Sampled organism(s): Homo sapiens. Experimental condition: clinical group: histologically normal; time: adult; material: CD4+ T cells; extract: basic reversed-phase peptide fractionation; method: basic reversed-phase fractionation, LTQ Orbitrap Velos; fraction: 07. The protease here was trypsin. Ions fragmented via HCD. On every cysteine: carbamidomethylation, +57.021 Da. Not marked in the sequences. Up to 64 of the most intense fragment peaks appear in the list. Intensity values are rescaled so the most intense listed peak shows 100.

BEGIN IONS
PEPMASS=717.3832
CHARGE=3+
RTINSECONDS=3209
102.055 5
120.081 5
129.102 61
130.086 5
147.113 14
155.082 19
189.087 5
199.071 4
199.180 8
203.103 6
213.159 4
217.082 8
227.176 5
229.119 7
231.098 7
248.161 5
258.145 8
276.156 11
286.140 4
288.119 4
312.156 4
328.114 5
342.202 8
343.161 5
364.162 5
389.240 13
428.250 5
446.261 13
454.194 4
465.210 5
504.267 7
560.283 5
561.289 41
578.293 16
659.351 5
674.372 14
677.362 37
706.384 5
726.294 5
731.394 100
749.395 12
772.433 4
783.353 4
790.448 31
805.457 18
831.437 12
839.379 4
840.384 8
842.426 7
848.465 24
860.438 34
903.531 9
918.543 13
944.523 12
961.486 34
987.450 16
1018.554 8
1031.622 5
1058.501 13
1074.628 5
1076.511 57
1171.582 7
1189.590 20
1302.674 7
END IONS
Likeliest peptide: [+43.0058]-KPEHTLVLLDTEGLGDIEK, 0.99
PTMs: carbamylation on the N-terminus; Explained intensity: 76%; Bond coverage: 13 of 18; Species: Homo sapiens; Observed mass: 2149.128 Da; Stretches of unproven order: K1-L6
Fragment assignments:
- 102.06: imm E
- 129.10: y1-H2O
- 130.09: y1-NH3
- 147.11: y1
- 189.09: int(DT-CO)
- 199.07: int(DT-H2O)
- 199.18: int(LL-CO)
- 203.10: int(TE-CO)
- 213.16: int(LV)
- 217.08: int(DT)
- 227.18: int(LL)
- 229.12: int(LD)
- 231.10: int(TE)
- 258.15: y2-H2O
- 276.16: y2
- 286.14: int(LGD)
- 288.12: int(TEG)
- 342.20: int(LLD)
- 343.16: int(GLGD)
- 364.16: int(PEH)
- 389.24: y3
- 465.21: int(PEHT)
- 504.27: y4
- 561.29: y5
- 578.29: int(PEHTL)
- 674.37: y6
- 677.36: int(PEHTLV)
- 731.39: y7
- 749.40: b6
- 831.44: b7-NH3
- 842.43: y8-H2O
- 848.47: b7
- 860.44: y8
- 944.52: b8-NH3
- 961.49: y9
- 1058.50: y10-H2O
- 1074.63: b9
- 1076.51: y10
- 1171.58: y11-H2O
- 1189.59: y11
- 1302.67: y12